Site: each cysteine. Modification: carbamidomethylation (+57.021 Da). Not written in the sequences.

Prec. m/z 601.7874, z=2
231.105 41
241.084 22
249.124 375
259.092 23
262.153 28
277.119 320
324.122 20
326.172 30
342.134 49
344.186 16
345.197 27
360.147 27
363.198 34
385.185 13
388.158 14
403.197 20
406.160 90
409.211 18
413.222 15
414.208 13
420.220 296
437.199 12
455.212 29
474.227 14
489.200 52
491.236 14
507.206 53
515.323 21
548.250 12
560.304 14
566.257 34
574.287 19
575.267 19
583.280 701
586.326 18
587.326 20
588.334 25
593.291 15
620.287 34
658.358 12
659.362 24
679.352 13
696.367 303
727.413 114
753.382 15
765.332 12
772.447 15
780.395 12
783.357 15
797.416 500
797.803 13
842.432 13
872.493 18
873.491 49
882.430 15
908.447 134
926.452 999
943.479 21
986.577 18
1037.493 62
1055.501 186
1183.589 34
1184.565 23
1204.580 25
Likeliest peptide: FEETLYGTSR - 0.99
Formula: C53H79N13O19
Theoretical neutral mass: 1201.5615 Da
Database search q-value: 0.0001
Precursor neutral mass: 1201.560 Da
Ions assigned:
231.105 41 unknown
241.084 22 internal-EE-H2O
249.124 375 a2
259.092 23 internal-EE
262.153 28 y2
277.119 320 b2
324.122 20 unknown
326.172 30 unknown
342.134 49 unknown
344.186 16 unknown
345.197 27 unknown
360.147 27 unknown
363.198 34 y3
385.185 13 unknown
388.158 14 unknown
403.197 20 y4-NH3
406.160 90 b3
409.211 18 unknown
413.222 15 unknown
414.208 13 unknown
420.220 296 y4
437.199 12 unknown
455.212 29 y8-NH3(2+)
474.227 14 unknown
489.200 52 b4-H2O
491.236 14 unknown
507.206 53 b4
515.323 21 unknown
548.250 12 unknown
560.304 14 unknown
566.257 34 y5-NH3
574.287 19 unknown
575.267 19 unknown
583.280 701 y5
586.326 18 unknown
587.326 20 unknown
588.334 25 unknown
593.291 15 unknown
620.287 34 b5
658.358 12 unknown
659.362 24 unknown
679.352 13 y6-NH3
696.367 303 y6
727.413 114 unknown
753.382 15 unknown
765.332 12 b6-H2O
772.447 15 unknown
780.395 12 y7-NH3
783.357 15 b6
797.416 500 y7
797.803 13 unknown
842.432 13 unknown
872.493 18 unknown
873.491 49 unknown
882.430 15 unknown
908.447 134 y8-H2O
926.452 999 y8
943.479 21 unknown
986.577 18 unknown
1037.493 62 y9-H2O
1055.501 186 y9
1183.589 34 unknown
1184.565 23 unknown
1204.580 25 unknown

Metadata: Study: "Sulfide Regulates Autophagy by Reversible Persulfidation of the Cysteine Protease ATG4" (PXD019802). Sample source (organism): Arabidopsis thaliana. Sample details: genotype: wild type; material: leaf; treatment: abscisic acid; time: 3 h; medium: soil; extract: persulfidated proteins (tag-switch, streptavidin enrichment). Proteins were digested with trypsin. Run on TripleTOF 5600.